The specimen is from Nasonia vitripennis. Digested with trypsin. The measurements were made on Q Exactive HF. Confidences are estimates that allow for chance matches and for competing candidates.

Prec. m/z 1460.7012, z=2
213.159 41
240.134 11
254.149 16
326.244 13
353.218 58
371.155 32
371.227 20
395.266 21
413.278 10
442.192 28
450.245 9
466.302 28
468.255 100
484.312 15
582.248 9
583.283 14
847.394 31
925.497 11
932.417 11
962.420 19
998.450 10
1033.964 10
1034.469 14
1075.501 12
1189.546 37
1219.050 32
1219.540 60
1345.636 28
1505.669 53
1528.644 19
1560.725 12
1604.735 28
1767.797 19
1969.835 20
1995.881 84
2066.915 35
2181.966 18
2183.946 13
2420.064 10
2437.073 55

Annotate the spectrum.
468.255 y4 | 1995.881 y17 | 2437.073 y22 | 1505.669 y13 | 213.159 b2 | 1189.546 y10 | 2066.915 y18 | 1219.050 y22²⁺ | 371.155 PSAD internal | 847.394 y7 | 1604.735 y14 | 466.302 b5-H2O | 1345.636 y12 | 442.192 PSADA internal | 395.266 b4-H2O | 1767.797 y15 | 962.420 y8 | 2181.966 y19 | 484.312 b5 | 583.283 y5 | 1034.469 y18²⁺ 13C | 326.244 b3 | 1075.501 y9 | 925.497 b10 | 2420.064 y22-NH3 | 998.450 y17²⁺ | 1033.964 y18²⁺ | 413.278 b4 | 450.245 y4-H2O

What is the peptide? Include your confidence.
VIISAPSADAPMYVC[+57.0215]GVNLDTYDPSHK
Posterior probability: 0.99

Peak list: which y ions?
y4, y5, y7, y8, y9, y10, y12, y13, y14, y15, y17, y18, y19 and y22.

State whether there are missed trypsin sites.
No missed sites.